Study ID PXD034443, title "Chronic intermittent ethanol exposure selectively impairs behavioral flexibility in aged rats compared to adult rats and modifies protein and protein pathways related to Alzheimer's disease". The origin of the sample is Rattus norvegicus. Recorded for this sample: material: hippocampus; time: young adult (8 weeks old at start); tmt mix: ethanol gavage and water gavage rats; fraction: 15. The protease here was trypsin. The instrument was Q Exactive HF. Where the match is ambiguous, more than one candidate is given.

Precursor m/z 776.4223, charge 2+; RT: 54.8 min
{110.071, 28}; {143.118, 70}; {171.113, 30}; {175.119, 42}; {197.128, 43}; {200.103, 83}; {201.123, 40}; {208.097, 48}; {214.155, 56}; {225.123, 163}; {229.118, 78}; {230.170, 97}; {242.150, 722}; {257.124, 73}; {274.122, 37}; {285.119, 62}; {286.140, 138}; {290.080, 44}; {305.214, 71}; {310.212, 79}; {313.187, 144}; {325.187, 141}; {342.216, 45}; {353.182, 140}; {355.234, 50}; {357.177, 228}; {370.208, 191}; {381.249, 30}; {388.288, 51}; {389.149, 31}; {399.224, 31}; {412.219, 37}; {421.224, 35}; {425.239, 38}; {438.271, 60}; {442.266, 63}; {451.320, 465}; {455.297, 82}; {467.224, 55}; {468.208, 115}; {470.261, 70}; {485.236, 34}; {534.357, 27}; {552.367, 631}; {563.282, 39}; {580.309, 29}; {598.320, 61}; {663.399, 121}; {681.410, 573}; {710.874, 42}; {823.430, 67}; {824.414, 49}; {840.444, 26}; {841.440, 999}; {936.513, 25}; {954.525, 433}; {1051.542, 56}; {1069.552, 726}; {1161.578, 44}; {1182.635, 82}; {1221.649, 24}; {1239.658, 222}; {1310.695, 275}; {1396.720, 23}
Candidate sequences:
- LQAGIDLC(cam)ETK(tmtpro)	99%
Mods: carbamidomethylation on C8 and a TMTpro tag on K11
Chemical formula: C60[13C]7H115N15[15N]2O22S
Precursor mass error: +0.1 ppm
Intensity explained: 84%
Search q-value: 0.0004
Precursor neutral mass: 1550.830 Da
Stretches of unproven order: L1-Q2
Ion assignments:
m/z 841.440: y4
m/z 1069.552: y6
m/z 242.150: b2
m/z 552.367: y2
m/z 681.410: y3
m/z 451.320: y1
m/z 954.525: y5
m/z 1310.695: y9
m/z 357.177: internal AGID
m/z 1239.658: y8
m/z 370.208: b4
m/z 225.123: b2-NH3
m/z 313.187: b3
m/z 353.182: b4-NH3
m/z 286.140: internal GID
m/z 663.399: y3-H2O
m/z 200.103: internal QA
m/z 1182.635: y7
m/z 229.118: internal ID
m/z 257.124: internal QAG
m/z 305.214: tag ion
m/z 143.118: internal GI-CO
m/z 823.430: y4-H2O
m/z 598.320: b6
m/z 1051.542: y6-H2O
m/z 214.155: a2
m/z 824.414: y4-NH3
m/z 342.216: a4
m/z 290.080: internal C(cam)E
m/z 710.874: y10-H2O++
m/z 201.123: internal ID-CO
m/z 274.122: internal LC(cam)
m/z 399.224: internal GIDL
m/z 389.149: internal DLC(cam)
m/z 171.113: internal GI
m/z 580.309: b6-H2O
m/z 534.357: y2-H2O
m/z 936.513: y5-H2O
m/z 1221.649: y8-H2O